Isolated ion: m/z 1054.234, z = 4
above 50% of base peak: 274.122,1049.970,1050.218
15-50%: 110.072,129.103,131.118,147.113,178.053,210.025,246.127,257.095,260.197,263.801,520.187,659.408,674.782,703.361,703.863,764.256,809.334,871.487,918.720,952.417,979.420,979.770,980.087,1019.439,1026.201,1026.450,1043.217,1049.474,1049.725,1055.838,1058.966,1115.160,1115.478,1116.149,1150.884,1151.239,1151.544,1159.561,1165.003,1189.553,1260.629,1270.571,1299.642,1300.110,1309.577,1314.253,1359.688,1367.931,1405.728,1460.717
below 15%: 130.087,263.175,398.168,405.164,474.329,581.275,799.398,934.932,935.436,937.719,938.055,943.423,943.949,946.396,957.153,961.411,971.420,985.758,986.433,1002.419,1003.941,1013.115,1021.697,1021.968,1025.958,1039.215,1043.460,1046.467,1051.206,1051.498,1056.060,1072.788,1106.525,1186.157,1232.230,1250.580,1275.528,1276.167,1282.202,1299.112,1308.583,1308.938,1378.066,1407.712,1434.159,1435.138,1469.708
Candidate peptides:
#1 IC[+57.0215]MDEDGNEKRPGDVWTLPDQC[+57.0215]HTVTC[+57.0215]QPDGQTLLK	0.99
PTMs: carbamidomethylation on C2, carbamidomethylation on C22 and carbamidomethylation on C27; Monoisotopic mass: 4212.8973 Da; Explained intensity: 55%; Taxon: Homo sapiens; Neutral mass: 4212.907 Da
Peak annotations: [(110.072, "imm. H"), (129.103, "y1-H2O"), (130.087, "y1-NH3"), (147.113, "y1"), (246.127, "a2"), (260.197, "y2"), (274.122, "b2"), (398.168, "int(QPDG)"), (405.164, "b3"), (474.329, "y4"), (520.187, "b4"), (659.408, "y6"), (674.782, "b11 2+"), (764.256, "b6"), (799.398, "y14 2+"), (809.334, "b14 2+"), (871.487, "y8"), (918.720, "b23 3+"), (934.932, "y16-NH3 2+"), (935.436, "y16-NH3 2+ 13C"), (952.417, "b24 3+"), (1002.419, "b17 2+"), (1025.958, "y35 4+"), (1026.201, "y35 4+ 13C"), (1026.450, "y35 4+ 13C2"), (1049.474, "y18 2+"), (1049.725, "prec-H2O 4+"), (1049.970, "prec-NH3 4+"), (1050.218, "prec-NH3 4+ 13C"), (1058.966, "b18 2+"), (1115.160, "b28 3+"), (1150.884, "y30 3+"), (1159.561, "y10"), (1165.003, "b20 2+"), (1232.230, "y32 3+"), (1260.629, "y11"), (1270.571, "y33 3+"), (1299.112, "y22 2+"), (1314.253, "y34 3+"), (1359.688, "y12"), (1460.717, "y13")]

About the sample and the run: The sample was prepared from Homo sapiens. Experimental condition: strain: HUVEC; material: endothelial cell lysate immunoprecipitate; treatment: VEGF; time: 60 min; method: nanoLC-MS/MS Q Exactive, label-free DDA. The digesting enzyme was trypsin. Fragment ions were generated by HCD.